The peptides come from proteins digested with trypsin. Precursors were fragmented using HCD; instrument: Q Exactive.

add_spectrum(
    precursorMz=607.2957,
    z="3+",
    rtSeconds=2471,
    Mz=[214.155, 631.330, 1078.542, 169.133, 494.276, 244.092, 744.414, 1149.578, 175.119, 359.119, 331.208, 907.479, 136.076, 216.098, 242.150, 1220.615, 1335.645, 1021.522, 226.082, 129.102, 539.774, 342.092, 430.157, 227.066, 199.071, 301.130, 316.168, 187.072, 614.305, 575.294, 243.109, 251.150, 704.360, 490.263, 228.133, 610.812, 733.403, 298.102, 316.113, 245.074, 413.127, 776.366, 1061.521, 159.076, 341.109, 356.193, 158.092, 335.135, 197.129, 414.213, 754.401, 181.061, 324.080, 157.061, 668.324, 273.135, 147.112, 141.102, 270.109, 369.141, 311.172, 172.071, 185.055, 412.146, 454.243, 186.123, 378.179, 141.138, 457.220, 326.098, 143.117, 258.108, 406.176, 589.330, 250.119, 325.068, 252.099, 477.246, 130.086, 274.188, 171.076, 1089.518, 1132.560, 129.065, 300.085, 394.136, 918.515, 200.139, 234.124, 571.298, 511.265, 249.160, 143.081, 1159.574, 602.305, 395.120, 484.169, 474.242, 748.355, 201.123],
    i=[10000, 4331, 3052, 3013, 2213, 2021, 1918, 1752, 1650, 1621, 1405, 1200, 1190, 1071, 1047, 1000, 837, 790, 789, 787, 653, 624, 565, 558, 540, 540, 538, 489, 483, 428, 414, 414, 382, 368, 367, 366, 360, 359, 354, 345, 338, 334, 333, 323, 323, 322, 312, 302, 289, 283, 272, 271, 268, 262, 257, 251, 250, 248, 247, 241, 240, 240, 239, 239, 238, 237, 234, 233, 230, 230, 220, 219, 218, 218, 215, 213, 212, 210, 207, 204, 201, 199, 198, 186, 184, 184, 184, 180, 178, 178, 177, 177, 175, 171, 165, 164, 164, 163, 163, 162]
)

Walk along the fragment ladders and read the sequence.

A neutral mass of 1818.865 Da follows from the precursor at m/z 607.2957 with charge 3+.

The y series is read from the C-terminus and starts from water plus a proton (19.018):
y1 175.119: +156.101 = R
y2 274.188: +99.069 = V
y3 331.208: +57.020 = G
y4 494.276: +163.068 = Y
y5 631.330: +137.054 = H
y6 744.414: +113.084 = L/I
y7 907.479: +163.065 = Y
y8 1021.522: +114.043 = N
y9 1078.542: +57.020 = G
y10 1149.578: +71.036 = A
y11 1220.615: +71.037 = A
y12 1335.645: +115.030 = D
What is left from the last y ion to MH+: 484.23 = a gap that this step does not resolve

b ladder (N-terminus first), start = proton (1.007):
b1 129.065: +128.058 = A with the terminal +57.02
b2 242.150: +113.085 = L/I
b3 356.193: +114.043 = N

b 356.193 plus y 1335.645 differs from the neutral mass plus two protons by 129.04 = E

The matching sequence is (cam)-AINEDAAGNYIHYGVR, which has a calculated mass of 1818.865 Da. Caveat: nothing in these steps tells L from I.

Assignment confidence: 0.85
Annotation: 129.065 b1; 136.076 Imm-Y; 143.081 int. AA; 158.092 y1-NH3; 159.076 int. DA-CO; 172.071 int. GN; 175.119 y1; 187.072 int. DA; 200.139 int. IN-CO; 214.155 a2; 216.098 int. NE-CO; 226.082 int. NE-H2O; 227.066 int. ED-H2O; 228.133 int. IN; 242.150 b2; 243.109 int. AGN; 244.092 int. NE; 245.074 int. ED; 251.150 int. IH; 258.108 int. DAA; 273.135 int. HY-CO; 274.188 y2; 298.102 int. EDA-H2O; 301.130 int. HY; 316.113 int. EDA; 316.168 y5++; 331.208 y3; 335.135 int. GNY; 341.109 int. NED-H2O; 356.193 b3; 359.119 int. NED; 414.213 int. YIH; 430.157 int. NEDA; 454.243 y7++; 457.220 int. HYGV; 477.246 y4-NH3; 494.276 y4; 511.265 y8++; 539.774 y9++; 575.294 y10++; 602.305 y11-NH3++; 610.812 y11++; 614.305 y5-NH3; 631.330 y5; 668.324 y12++; 744.414 y6; 907.479 y7; 1021.522 y8; 1061.521 y9-NH3; 1078.542 y9; 1132.560 y10-NH3; 1149.578 y10; 1220.615 y11; 1335.645 y12